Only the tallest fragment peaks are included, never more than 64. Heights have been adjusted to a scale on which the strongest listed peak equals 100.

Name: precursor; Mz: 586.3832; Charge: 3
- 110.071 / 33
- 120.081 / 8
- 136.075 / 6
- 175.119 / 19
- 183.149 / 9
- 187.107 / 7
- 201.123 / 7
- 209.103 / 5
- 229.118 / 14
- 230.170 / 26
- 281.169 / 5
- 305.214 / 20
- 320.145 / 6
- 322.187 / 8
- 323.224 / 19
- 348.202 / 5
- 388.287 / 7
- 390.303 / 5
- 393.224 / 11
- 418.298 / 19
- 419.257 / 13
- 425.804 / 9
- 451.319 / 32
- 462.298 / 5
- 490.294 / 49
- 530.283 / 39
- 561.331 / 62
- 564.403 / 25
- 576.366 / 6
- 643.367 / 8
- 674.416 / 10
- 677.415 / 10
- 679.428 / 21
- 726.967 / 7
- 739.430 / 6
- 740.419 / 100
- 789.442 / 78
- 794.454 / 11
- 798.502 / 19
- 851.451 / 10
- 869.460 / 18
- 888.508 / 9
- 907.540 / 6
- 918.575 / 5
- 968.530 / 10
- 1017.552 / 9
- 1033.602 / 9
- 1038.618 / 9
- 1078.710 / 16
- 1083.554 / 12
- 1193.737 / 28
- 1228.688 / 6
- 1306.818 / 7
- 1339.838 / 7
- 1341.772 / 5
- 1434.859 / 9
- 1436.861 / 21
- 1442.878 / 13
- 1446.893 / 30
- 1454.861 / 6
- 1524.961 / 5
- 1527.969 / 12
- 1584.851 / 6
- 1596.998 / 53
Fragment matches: 305.214: whole tag, 390.303: a1, 418.298: b1, 425.804: b2^2, 451.319: y1, 564.403: y2, 679.428: y3, 794.454: y4, 907.540: y5, 1078.710: b4, 1193.737: b5, 1306.818: b6, 1339.838: y6
Best candidate: (+304.21)-LK(+304.21)IDDIK(+304.21) - secure, 98%
Modified residues: a TMTpro tag on the N-terminus, a TMTpro tag on K2 and a TMTpro tag on K7
Calculated monoisotopic mass: 1756.1280 Da
Intensity explained: 19%
Bonds covered: 6 of 6
Protein's organism: Mus musculus

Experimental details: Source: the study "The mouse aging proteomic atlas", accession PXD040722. The sample under study is from Mus musculus. Sample conditions: strain: C57BL/6J; genotype: wild type; mixed in run: ages 6, 15, 24 and 30 months. The protease here was trypsin. Data were collected on Orbitrap Fusion Lumos.